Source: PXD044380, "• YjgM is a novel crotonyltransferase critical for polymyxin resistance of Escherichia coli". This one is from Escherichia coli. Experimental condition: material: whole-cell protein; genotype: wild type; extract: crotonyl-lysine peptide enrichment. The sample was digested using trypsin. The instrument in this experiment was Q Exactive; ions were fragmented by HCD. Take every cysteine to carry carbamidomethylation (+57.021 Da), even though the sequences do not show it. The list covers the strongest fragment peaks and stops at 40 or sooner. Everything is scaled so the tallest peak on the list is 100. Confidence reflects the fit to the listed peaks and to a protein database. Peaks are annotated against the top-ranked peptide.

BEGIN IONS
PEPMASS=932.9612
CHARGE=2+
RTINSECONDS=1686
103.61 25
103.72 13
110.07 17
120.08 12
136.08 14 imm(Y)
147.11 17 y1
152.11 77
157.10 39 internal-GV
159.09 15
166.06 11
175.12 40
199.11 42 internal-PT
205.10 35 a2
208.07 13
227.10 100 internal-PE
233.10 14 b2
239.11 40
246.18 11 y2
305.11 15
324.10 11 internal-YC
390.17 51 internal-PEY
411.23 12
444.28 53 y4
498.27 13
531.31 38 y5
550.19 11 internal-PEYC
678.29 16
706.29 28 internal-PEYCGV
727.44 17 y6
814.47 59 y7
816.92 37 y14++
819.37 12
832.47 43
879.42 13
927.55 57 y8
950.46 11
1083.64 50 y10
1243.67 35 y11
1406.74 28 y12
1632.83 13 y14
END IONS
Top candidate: TMPEYCGVISK[Crotonyl]SPTVK
Confidence: 99%
Error: -1.7 ppm
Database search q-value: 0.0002
Protein match: tRNA sulfurtransferase (thiI, Q8XE74)
Location: 339-354
Neutral mass: 1863.908 Da
Order not shown by the fragments: T1-M2, P3-E4, G7-V8, P13-T14